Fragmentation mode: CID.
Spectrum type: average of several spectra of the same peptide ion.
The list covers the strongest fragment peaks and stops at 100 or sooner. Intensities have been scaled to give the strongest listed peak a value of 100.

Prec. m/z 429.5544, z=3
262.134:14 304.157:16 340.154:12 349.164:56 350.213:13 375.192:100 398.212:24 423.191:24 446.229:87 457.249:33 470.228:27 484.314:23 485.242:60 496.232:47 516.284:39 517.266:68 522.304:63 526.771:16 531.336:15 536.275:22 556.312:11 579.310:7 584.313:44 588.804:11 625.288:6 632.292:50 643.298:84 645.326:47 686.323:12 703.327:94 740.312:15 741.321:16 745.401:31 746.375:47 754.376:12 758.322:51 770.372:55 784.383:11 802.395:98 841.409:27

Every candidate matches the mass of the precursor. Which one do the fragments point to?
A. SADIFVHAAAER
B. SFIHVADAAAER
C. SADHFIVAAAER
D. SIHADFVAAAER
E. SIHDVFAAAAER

Choose B, SFIHVADAAAER. Looking at matched b and y ions, we get 6 for A, 13 for B, 6 for C, 6 for D and 6 for E.

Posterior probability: 0.99
Peak assignments:
y_2 304.157
y_3 375.192
y_4 446.229
y_5 517.266
y_6 632.292
y_7 703.327
y_8 802.395
y_9^2+ 470.228
y_10^2+ 526.771
b_4 485.242
b_5 584.313
b_7 770.372
b_8 841.409
y_8-H2O 784.383
a_4 457.249
a_5 556.312
int(IHV) 350.213
int(FIH) 398.212
int(HVAD) 423.191